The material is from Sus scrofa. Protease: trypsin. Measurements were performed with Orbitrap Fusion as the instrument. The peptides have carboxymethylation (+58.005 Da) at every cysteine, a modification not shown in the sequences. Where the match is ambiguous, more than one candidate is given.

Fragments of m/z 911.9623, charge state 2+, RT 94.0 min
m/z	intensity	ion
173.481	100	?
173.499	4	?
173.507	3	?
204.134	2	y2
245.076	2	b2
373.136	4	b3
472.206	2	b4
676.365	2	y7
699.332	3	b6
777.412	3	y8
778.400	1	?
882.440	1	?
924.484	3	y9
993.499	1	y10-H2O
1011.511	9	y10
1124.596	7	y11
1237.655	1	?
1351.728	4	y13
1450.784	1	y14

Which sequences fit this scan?
DEQVNLLSFTGSTQVGK
Reliability: 0.99

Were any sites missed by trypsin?
Zero.